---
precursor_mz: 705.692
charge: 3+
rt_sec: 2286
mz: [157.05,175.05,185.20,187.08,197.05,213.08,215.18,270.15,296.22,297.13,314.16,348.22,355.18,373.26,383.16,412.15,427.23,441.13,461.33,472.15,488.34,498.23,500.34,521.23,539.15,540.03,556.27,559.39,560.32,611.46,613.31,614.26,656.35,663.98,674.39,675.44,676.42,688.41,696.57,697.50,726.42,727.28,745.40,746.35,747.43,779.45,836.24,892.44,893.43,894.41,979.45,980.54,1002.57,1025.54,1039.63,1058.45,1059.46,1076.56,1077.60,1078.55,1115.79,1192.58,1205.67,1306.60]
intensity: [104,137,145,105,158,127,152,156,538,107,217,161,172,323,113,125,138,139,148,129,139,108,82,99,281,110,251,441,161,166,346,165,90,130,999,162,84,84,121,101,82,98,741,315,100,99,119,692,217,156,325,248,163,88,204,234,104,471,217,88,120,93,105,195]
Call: ITVIGPDIDDPSFADADVVR, 99%
PTMs: none; Share of listed intensity explained: 59%; Backbone bonds with an ion: 13 of 19; Neutral mass: 2114.054 Da
Annotation:
mz,ion
175.05,y(1) +R
373.26,y(3) +VV
488.34,y(4) +D
559.39,y(5) +A
674.39,y(6) +D
745.40,y(7) +A
892.44,y(8) +F
979.45,y(9) +S
1076.56,y(10) +P
1306.60,y(12) +DD
215.18,b(2) +IT
314.16,b(3) +V
427.23,b(4) +I
1039.63,b(10)
656.35,y(6)-H2O
197.05,b(2)-H2O
296.22,b(3)-H2O
1205.67,b(12)-H2O
187.08,a(2) or y(3)^2
560.32,y(5)+i
675.44,y(6)+i
746.35,y(7)+i
893.43,y(8)+i
980.54,y(9)+i
1077.60,y(10)+i

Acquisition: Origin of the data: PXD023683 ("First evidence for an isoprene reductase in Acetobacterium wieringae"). The sample: organism: enrichment culture (Acetobacterium wieringae and Comamonas sp.); material: cells; medium: H2/bicarbonate minimal medium; treatment: no isoprene; time: 10 days. The peptides result from digestion with trypsin. Instrument: Orbitrap Fusion Lumos, HCD. Low-resolution MS/MS; allow 0.5 m/z on fragment masses.